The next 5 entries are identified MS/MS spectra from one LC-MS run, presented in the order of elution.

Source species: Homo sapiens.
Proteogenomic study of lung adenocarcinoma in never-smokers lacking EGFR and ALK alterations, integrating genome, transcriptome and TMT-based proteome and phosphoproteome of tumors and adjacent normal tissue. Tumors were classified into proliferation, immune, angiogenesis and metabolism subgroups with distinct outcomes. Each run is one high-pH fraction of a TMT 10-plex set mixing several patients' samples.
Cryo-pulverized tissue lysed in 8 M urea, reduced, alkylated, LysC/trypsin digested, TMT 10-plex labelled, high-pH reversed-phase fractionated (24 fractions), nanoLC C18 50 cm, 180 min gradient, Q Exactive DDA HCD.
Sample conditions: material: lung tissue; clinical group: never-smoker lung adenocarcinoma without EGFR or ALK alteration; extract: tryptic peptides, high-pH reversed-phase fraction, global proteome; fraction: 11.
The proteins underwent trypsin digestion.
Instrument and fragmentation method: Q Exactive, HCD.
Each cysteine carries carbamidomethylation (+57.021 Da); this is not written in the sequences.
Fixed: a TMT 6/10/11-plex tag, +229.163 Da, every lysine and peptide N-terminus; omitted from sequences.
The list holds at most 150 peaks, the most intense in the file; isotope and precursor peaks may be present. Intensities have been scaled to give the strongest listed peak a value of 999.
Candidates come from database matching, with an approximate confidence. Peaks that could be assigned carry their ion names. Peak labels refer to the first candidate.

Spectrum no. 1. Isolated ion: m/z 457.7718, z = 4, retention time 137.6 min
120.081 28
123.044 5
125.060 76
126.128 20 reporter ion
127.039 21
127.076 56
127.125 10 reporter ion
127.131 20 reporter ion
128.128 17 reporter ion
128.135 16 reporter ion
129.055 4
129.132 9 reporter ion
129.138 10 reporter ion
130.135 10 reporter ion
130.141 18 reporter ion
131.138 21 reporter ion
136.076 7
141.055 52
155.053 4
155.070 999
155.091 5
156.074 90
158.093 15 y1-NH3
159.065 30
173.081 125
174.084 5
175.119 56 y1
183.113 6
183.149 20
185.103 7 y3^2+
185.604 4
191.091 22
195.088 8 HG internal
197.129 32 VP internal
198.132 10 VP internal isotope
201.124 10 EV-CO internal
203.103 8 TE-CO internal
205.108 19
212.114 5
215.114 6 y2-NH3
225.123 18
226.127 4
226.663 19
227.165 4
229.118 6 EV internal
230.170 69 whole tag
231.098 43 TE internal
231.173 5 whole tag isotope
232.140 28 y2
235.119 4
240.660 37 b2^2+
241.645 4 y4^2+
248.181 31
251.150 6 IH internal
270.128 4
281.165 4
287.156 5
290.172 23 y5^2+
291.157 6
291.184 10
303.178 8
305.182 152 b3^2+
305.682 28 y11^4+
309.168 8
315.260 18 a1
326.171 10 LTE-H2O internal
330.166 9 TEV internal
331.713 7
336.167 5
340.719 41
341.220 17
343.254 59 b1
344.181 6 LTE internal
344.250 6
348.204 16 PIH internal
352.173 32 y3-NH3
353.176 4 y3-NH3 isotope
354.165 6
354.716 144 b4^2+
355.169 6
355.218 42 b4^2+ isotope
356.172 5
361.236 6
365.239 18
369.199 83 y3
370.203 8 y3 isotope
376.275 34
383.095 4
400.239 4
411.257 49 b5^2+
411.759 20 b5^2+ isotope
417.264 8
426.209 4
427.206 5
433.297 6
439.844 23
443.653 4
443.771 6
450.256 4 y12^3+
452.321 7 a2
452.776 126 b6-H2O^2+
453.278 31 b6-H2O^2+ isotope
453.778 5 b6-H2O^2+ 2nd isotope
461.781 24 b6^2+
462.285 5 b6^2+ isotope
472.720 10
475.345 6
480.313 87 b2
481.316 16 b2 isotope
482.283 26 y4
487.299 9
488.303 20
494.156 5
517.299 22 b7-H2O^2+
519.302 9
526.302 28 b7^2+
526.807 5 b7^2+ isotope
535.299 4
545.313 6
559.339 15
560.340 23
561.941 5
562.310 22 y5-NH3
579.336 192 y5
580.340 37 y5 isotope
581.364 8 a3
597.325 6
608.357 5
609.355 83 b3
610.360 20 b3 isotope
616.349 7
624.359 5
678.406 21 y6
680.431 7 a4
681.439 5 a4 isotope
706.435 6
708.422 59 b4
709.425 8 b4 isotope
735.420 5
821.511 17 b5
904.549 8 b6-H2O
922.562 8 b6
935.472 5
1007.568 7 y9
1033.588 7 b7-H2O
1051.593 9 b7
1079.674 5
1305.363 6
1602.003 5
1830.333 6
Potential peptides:
1. LHEVLTEVVPIHGR, probability 99%

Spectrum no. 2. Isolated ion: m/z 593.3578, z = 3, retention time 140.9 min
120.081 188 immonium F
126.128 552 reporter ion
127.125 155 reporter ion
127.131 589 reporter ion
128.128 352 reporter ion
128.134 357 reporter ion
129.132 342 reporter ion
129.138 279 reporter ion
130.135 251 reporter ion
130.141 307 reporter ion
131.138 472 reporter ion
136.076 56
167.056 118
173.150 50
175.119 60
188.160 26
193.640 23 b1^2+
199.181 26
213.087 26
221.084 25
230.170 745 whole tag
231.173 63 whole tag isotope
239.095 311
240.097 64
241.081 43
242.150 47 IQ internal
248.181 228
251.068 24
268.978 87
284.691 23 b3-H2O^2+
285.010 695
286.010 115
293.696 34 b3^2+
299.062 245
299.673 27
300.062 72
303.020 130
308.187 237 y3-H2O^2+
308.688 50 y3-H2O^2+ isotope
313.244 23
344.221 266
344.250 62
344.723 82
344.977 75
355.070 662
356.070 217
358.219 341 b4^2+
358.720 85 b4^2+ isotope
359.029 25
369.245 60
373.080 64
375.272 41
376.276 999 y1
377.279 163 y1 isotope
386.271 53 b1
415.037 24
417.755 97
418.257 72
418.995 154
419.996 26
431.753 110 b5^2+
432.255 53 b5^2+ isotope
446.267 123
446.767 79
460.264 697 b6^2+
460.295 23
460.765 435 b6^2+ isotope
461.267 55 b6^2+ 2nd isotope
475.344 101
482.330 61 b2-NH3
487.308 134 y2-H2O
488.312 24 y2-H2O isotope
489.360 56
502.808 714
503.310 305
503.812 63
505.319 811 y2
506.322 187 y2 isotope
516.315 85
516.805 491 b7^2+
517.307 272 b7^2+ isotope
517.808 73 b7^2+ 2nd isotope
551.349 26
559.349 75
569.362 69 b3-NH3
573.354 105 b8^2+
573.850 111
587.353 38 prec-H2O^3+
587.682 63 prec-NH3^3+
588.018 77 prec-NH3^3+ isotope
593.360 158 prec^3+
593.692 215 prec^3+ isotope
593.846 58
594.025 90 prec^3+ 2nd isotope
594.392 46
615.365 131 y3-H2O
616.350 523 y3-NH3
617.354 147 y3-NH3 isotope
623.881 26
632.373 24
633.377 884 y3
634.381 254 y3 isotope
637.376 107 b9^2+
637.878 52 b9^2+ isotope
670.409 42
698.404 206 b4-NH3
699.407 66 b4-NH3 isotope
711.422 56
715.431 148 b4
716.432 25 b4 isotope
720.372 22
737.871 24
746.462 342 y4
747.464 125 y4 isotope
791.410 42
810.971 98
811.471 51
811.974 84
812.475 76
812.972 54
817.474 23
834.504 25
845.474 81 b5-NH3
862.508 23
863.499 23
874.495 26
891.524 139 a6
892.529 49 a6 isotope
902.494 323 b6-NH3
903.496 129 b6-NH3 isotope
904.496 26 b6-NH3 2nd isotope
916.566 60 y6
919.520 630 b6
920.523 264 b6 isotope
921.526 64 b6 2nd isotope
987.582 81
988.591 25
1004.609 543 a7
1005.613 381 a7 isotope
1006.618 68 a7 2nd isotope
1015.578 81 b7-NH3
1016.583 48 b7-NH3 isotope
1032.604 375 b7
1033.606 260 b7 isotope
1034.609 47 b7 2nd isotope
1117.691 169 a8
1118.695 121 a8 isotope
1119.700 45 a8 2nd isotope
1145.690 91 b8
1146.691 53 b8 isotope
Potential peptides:
1. RLSEFGLIQEK, probability 99%

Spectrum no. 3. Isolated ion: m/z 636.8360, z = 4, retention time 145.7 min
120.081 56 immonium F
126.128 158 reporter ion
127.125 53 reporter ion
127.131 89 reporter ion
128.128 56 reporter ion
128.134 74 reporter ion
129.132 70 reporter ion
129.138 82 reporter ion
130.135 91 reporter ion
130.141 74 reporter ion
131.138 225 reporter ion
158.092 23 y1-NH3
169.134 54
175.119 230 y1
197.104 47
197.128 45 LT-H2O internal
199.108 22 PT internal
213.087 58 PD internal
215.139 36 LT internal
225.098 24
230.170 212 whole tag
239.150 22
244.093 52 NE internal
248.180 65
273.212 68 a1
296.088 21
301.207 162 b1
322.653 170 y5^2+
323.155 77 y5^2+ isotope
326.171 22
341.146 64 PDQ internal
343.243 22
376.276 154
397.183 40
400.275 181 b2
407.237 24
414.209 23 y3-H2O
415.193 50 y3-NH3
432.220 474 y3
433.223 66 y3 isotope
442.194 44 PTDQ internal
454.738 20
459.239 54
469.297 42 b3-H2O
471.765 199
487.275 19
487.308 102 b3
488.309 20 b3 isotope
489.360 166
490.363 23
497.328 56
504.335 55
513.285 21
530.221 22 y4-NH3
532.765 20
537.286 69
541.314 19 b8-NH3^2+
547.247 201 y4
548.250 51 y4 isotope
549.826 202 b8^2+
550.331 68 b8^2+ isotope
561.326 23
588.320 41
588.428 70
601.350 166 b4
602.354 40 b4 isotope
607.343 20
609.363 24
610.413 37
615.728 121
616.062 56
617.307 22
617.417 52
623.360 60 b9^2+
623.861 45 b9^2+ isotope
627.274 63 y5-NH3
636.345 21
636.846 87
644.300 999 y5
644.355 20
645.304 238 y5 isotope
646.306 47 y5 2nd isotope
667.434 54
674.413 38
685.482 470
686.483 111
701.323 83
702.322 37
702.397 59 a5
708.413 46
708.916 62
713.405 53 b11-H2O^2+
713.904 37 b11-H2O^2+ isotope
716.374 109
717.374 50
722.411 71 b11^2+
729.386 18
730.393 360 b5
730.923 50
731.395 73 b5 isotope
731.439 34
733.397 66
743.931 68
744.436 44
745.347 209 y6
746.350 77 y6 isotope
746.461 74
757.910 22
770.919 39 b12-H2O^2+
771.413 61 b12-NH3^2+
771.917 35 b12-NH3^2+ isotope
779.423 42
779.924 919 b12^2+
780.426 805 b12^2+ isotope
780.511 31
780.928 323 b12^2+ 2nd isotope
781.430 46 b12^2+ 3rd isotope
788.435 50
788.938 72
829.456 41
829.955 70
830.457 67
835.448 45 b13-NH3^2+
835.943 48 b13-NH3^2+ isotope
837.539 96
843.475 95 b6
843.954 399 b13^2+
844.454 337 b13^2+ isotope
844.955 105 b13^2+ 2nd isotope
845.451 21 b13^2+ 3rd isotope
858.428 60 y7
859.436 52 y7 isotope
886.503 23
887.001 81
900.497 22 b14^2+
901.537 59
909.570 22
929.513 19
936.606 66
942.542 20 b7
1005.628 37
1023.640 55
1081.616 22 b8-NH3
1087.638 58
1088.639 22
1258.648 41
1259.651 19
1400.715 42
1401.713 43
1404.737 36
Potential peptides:
1. AVSNEIVRFPTDQLTPDQER, probability 99%

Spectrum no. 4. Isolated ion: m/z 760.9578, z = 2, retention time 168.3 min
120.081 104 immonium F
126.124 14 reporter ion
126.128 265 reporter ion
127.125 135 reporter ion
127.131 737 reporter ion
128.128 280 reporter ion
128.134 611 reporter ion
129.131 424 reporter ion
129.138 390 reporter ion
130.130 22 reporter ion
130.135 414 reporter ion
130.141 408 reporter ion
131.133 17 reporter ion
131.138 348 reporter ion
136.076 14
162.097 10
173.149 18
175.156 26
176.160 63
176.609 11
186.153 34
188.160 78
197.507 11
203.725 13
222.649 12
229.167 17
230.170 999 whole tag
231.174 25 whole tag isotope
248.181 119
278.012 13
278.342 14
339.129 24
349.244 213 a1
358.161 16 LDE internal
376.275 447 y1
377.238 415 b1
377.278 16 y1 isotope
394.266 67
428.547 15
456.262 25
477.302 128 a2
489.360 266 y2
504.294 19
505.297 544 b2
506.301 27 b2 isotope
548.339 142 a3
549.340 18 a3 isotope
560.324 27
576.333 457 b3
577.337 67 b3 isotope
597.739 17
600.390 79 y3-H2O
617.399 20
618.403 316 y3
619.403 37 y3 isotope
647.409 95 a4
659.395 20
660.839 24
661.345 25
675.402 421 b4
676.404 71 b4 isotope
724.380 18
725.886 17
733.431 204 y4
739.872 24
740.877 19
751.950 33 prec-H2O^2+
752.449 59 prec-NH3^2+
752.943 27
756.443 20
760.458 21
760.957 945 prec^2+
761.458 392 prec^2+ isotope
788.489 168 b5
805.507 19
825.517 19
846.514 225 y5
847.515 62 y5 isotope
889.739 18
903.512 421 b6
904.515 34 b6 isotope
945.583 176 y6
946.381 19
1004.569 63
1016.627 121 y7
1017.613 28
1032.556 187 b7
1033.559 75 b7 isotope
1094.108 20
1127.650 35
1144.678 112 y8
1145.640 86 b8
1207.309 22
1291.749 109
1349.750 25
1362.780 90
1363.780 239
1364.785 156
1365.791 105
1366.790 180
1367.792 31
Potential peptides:
1. FQAVLDELK, probability 99%

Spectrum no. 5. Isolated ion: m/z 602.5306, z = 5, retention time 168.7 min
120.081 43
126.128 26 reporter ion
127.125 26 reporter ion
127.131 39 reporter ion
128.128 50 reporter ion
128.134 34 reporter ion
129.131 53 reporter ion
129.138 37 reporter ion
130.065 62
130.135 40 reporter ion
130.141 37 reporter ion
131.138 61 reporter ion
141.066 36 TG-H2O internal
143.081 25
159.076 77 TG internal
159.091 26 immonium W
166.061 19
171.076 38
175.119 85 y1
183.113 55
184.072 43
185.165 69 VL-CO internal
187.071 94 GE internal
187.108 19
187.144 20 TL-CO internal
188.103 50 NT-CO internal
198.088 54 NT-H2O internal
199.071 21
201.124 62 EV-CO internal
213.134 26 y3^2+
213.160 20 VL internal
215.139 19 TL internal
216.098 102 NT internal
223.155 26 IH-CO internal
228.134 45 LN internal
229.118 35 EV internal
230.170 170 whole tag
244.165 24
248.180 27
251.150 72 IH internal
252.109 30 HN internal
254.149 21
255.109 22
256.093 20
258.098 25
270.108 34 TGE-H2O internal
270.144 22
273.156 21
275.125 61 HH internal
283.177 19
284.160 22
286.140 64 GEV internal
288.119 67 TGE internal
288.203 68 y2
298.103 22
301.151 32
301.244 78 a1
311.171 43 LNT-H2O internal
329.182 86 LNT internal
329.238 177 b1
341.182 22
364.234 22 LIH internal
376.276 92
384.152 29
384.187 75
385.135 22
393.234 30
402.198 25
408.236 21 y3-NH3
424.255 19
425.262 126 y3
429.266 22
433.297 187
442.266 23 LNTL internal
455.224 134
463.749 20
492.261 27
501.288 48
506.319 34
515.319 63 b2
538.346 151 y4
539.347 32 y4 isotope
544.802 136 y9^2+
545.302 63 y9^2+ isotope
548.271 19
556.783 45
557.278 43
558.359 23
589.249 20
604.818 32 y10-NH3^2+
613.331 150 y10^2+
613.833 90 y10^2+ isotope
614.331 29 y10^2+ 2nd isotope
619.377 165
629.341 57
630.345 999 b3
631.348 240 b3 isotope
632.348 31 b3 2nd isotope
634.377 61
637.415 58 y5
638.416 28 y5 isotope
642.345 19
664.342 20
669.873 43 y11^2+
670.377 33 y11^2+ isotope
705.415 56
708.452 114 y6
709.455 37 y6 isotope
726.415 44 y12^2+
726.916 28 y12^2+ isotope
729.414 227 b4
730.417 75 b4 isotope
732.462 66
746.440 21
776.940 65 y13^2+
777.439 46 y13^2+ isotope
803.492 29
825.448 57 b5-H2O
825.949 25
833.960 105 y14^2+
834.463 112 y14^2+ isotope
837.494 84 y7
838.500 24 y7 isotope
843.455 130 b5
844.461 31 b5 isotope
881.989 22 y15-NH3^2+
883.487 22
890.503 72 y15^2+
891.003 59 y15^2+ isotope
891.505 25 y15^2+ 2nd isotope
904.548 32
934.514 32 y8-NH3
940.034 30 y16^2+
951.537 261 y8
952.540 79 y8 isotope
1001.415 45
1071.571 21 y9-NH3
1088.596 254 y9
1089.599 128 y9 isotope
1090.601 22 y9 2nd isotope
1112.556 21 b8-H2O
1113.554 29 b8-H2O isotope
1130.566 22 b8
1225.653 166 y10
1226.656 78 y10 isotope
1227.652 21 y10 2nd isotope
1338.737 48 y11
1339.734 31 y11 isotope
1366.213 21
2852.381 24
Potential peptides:
1. VWDVNTGEVLNTLIHHNEAVLHLR, probability 99%